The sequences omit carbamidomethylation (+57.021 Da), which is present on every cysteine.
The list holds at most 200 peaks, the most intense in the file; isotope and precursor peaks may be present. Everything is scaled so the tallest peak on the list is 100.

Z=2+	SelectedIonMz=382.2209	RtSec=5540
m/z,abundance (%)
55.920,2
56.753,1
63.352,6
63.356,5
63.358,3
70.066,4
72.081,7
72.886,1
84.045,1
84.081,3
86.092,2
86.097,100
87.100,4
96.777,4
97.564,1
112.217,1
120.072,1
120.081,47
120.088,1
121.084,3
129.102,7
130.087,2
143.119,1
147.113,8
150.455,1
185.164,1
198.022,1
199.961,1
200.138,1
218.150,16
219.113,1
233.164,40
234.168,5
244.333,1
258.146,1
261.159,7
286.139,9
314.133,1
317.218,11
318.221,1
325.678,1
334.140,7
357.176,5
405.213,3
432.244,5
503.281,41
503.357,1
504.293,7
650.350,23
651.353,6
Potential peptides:
1. LFADVAK 99%
Molecular formula: C36H58N8O10 | Theoretical neutral mass: 762.4276 Da | Observed mass: 762.427 Da
Labelled peaks:
m/z 72.081: imm V
m/z 84.081: imm K-NH3
m/z 86.097: imm L/I
m/z 87.100: imm L/I iso1
m/z 120.081: imm F
m/z 121.084: imm F iso1
m/z 129.102: y1-H2O
m/z 130.087: y1-NH3
m/z 147.113: y1
m/z 200.138: y2-H2O
m/z 218.150: y2
m/z 219.113: internal FA
m/z 233.164: a2
m/z 234.168: a2 iso1
m/z 261.159: b2
m/z 286.139: internal ADV
m/z 317.218: y3
m/z 318.221: y3 iso1
m/z 325.678: y6 2+
m/z 334.140: internal FAD
m/z 357.176: internal ADVA
m/z 432.244: y4
m/z 503.281: y5
m/z 650.350: y6
m/z 651.353: y6 iso1

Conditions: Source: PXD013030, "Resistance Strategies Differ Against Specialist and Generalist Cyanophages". The sample: organism: Synechococcus; treatment: cyanophage infection. Digestion protease: trypsin. Data were collected with HCD fragmentation on Q Exactive.